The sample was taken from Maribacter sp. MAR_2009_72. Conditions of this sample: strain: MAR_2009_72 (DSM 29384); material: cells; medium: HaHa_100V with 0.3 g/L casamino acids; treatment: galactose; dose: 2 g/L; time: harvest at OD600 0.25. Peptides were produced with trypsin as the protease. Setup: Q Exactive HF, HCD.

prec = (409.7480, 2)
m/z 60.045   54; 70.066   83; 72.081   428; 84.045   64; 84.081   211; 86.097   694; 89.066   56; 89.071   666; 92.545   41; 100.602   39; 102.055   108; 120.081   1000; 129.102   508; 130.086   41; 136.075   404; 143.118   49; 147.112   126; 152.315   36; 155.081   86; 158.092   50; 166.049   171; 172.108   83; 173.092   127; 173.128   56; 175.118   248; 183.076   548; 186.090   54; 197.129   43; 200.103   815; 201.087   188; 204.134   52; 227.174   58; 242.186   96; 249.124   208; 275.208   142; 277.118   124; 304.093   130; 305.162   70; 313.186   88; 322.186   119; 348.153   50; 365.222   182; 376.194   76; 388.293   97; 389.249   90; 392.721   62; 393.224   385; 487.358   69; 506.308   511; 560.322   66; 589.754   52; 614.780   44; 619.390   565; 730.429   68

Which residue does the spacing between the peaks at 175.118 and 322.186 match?
A difference of 147.068 is observed; it matches phenylalanine (F), residue mass 147.068.

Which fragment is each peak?
y1 175.118, y2 322.186, y3 393.224, y4 506.308, y5 619.390, b2 200.103, b3 313.186, y1-NH3 158.092, y2-NH3 305.162, y3-NH3 376.194, y6-NH3 730.429, b2-NH3 183.076, a2 172.108, internal LL 227.174, imm. Q-NH3 84.045, imm. L/I 86.097, imm. F 120.081

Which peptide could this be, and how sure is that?
* AQLLAFR [near certain]

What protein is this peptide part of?
glutaryl-CoA dehydrogenase (ETF) (SAMN05192540_1636, A0A1H4MIR2, Maribacter dokdonensis), residues 303 to 309; it is shared, with other genes numbering 2.

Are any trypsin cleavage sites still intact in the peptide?
None were missed.